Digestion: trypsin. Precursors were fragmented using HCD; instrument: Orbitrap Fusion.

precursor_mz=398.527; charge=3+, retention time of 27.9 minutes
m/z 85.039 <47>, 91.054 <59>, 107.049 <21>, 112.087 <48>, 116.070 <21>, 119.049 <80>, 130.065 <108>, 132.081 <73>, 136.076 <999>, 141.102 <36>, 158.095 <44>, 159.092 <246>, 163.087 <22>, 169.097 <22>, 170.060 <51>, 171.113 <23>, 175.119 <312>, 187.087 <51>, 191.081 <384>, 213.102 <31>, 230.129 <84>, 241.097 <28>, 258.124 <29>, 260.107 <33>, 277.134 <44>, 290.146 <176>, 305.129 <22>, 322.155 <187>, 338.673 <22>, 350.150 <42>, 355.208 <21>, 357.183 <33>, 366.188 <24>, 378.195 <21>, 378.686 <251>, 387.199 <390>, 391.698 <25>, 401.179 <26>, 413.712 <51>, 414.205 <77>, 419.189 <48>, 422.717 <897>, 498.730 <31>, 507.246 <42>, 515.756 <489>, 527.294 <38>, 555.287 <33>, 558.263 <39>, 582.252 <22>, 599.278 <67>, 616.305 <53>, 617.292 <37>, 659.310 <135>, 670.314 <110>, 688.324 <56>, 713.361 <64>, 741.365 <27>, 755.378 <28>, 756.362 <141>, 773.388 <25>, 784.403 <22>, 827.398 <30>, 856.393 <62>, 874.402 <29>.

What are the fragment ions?
y1 at 175.119 | y2 at 290.146 | y3 at 419.189 | y5^2+ at 338.673 | y6 at 773.388 | y6^2+ at 387.199 | y7^2+ at 422.717 | y8^2+ at 515.756 | b2 at 350.150 | y3-H2O at 401.179 | y4-NH3 at 558.263 | y5-NH3 at 659.310 | y6-H2O at 755.378 | y6-NH3 at 756.362 | y6-H2O^2+ at 378.195 | y6-NH3^2+ at 378.686 | y7-NH3 at 827.398 | y7-H2O^2+ at 413.712 | y7-NH3^2+ at 414.205 | y8-NH3^2+ at 507.246 | a2 at 322.155 | int(AP-CO) at 141.102 | int(AP) at 169.097 | int(WA-CO) at 230.129 | int(WA) at 258.124 | int(PTR) at 355.208 | int(PTRED) at 599.278 | imm(R-NH3) at 112.087 | imm(Y) at 136.076 | imm(W) at 159.092

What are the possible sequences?
YWAPTREDR (very high, 99%)

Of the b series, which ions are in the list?
b2.

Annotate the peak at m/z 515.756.
What appears at m/z 515.756 is y8^2+, namely the last 8 residues (WAPTREDR), charge 2+.

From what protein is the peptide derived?
Ribulose bisphosphate carboxylase/oxygenase activase, chloroplastic (RCA, P10896), residues 304 to 312; number of other genes with the same peptide: 1.